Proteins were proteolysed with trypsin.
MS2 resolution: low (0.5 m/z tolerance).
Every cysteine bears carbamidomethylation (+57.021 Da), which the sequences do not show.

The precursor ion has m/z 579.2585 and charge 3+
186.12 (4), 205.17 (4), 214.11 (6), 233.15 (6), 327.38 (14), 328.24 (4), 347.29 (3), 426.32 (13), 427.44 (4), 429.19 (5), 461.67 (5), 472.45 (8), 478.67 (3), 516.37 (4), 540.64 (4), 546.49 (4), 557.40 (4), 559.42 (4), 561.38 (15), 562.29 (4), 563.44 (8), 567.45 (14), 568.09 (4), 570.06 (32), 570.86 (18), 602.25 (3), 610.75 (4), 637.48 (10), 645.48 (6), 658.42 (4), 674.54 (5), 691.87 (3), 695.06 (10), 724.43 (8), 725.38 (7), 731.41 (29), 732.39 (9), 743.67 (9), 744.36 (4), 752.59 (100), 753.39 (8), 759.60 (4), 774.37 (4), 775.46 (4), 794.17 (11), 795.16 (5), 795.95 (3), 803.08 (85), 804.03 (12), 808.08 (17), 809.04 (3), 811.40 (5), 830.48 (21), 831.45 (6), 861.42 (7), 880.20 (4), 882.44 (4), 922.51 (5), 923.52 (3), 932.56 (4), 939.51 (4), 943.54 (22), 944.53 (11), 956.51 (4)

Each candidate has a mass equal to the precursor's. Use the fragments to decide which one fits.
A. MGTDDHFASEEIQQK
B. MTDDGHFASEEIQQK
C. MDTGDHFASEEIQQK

Answer: B
Ion types: b and y; matched: 12 for A, 16 for B and 13 for C.

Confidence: secure, 99%
Interpreted peaks: y4 at 516.37, y5 at 645.48, y6 at 774.37, y7 at 861.42, y8 at 932.56, y11^2 at 637.48, y12^2 at 695.06, y13^2 at 752.59, y14^2 at 803.08, b2 at 233.15, b11^2 at 610.75, b13^2 at 731.41, a2 at 205.17